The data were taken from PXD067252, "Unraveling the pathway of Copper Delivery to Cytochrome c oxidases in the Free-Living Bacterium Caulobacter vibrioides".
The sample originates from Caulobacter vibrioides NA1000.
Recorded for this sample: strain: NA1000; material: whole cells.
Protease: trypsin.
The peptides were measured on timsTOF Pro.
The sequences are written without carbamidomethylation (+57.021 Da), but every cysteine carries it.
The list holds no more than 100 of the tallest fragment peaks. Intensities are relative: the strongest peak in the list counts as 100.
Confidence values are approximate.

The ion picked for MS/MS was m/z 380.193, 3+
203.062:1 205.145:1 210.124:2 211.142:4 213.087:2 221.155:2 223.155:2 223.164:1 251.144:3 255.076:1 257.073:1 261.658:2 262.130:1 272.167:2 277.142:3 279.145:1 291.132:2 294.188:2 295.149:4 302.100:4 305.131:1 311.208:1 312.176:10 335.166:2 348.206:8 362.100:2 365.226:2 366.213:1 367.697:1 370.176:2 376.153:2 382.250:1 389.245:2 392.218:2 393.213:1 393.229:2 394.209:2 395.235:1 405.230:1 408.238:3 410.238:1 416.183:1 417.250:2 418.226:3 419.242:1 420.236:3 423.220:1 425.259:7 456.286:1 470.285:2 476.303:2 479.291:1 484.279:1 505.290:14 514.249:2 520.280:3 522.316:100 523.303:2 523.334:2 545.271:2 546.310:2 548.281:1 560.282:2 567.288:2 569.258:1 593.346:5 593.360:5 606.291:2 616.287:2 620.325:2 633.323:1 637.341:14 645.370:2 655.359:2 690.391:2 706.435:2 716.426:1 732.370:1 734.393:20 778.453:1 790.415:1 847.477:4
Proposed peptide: MDDALAHLPR
Conf.: probable, 90%
Modified residues: none | Molecular formula: C48H79N15O15S | Calculated monoisotopic mass: 1137.5601 Da | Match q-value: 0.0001 | Protein: Bifunctional protein HldE (hldE, Q9A2C5) | Species: Caulobacter vibrioides | Residues the ladder does not order: M1-D3, H7-L8, P9-R10
Peak assignments: internal-LP (211.142) | y4++ (261.658) | y2 (272.167) | internal-DDA (302.100) | b3 (362.100) | y7++ (389.245) | internal-AHLP (419.242) | y4-NH3 (505.290) | y4 (522.316) | y5 (593.346) | y6 (706.435)